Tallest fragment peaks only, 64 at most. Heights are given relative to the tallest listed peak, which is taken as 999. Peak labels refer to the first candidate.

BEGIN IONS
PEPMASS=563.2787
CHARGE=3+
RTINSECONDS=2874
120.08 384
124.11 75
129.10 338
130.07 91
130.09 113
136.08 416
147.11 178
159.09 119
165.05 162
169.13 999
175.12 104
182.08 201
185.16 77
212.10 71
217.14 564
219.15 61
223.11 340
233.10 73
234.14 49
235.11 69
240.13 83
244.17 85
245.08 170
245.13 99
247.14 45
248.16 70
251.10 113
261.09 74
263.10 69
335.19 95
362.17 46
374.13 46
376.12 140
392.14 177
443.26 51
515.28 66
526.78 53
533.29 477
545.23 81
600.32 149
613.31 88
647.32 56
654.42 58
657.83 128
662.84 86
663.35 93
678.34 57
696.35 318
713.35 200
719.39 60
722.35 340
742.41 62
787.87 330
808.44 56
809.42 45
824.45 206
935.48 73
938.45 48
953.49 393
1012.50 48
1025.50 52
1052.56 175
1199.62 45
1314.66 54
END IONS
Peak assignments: y1 +K at 147.11, y2 +T at 248.16, y3 +S at 335.19, y5 +PT at 533.29, y6 +Y at 696.35, y7 +K at 824.45, y8 +E at 953.49, y9 +V at 1052.56, y9(2+) at 526.78, y10 +F at 1199.62, y10(2+) at 600.32, y11 +D at 1314.66, y11(2+) at 657.83, y12(2+) +E at 722.35, y13(2+) +M at 787.87, b2 +LM at 245.13, y1-18 at 129.10, y1-17 at 130.09, y3-18(2+) at 159.09, y5-18 at 515.28, y6-18 at 678.34, y8-18 at 935.48, y12-18(2+) at 713.35, a2 at 217.14, internal FV-28 at 219.15, internal ME-28 at 233.10, internal DF-28 at 235.11, internal ED at 245.08, internal FV at 247.14, internal ME at 261.09, internal DF at 263.10, internal DFV at 362.17, internal EDF-18 at 374.13, internal MED at 376.12, internal EDF at 392.14, imm. F at 120.08, imm. Y at 136.08
Leading candidate: LMEDFVEKYPTSTK
Reliability: 0.99
Modified residues: none
Chemical formula: C76H118N16O25S
Calculated mass: 1686.8175 Da
Precursor error: -1.9 ppm
Residues the ladder does not order: P10-T11

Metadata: Organism of origin: Maribacter sp. MAR_2009_72. The sample: strain: MAR_2009_72 (DSM 29384); material: cells; medium: HaHa_100V with 0.3 g/L casamino acids; treatment: galactose; dose: 2 g/L; time: harvest at OD600 0.25. Enzymatic digestion was performed using trypsin. Acquisition: HCD on Q Exactive HF.